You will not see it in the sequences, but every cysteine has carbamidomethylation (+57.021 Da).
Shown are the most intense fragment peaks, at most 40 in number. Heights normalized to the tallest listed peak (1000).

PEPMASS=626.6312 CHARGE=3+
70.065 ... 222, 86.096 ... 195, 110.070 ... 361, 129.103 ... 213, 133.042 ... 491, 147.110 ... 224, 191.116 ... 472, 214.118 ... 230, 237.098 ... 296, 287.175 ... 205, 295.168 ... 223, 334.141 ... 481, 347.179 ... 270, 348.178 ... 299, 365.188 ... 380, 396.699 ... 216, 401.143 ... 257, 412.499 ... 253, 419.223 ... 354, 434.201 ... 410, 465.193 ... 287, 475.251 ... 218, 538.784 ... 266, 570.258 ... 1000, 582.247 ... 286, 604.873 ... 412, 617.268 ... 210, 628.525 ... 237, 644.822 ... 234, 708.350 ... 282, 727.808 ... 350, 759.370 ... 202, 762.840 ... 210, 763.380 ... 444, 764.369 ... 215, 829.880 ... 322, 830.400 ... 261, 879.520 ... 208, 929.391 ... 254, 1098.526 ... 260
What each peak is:
70.065 imm P
86.096 imm L/I
110.070 imm H
129.103 y1-H2O
133.042 imm C(cam)
147.110 y1
465.193 y7++
475.251 b8++
570.258 y9++
727.808 y12-NH3++
Top candidate: RHLATCPLCDFCSLK
Conf.: 60%
Neutral mass: 1876.872 Da

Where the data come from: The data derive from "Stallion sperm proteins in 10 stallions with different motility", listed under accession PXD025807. This sample is of Equus caballus origin. Peptides were generated by digestion with trypsin. Dissociation method: CID.